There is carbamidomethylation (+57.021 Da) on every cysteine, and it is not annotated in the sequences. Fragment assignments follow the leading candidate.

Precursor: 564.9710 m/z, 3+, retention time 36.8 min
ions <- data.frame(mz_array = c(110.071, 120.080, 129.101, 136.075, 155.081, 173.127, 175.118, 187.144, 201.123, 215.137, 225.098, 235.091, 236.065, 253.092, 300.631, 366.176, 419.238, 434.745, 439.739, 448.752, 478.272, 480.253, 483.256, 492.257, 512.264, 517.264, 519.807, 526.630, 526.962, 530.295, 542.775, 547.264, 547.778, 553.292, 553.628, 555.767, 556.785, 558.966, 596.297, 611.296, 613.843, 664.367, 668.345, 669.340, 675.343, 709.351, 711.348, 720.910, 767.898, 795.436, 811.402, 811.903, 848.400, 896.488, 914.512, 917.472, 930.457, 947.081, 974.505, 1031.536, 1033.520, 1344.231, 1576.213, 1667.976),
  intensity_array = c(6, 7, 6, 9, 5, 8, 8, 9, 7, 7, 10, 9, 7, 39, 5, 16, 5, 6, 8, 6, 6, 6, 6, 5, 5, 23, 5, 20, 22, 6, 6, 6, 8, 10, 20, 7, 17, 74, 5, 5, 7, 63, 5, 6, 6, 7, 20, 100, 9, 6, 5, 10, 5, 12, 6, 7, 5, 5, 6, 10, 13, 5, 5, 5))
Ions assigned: 175.118 y1 | 613.843 y11++ | 664.367 y12++ | 720.910 y13++ | 526.630 y14+++ | 253.092 b2 | 366.176 b3 | 225.098 a2 | 558.966 p-H2O+++ | 187.144 LT-CO internal | 215.137 LT internal | 110.071 Imm-H | 526.962 y14+++ isotope
Leading candidate: DHLTARPSDLELVAR
Reliability: 0.90
Modifications: none | Formula: C72H121N23O24 | Theoretical neutral mass: 1691.8955 Da | Mass error: -2.5 ppm | Backbone bonds with an ion: 5 of 14 | Stretches of unproven order: A5-A14

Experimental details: The sample: run type: standard. Fragmentation mode: HCD. Material: synthetic peptides.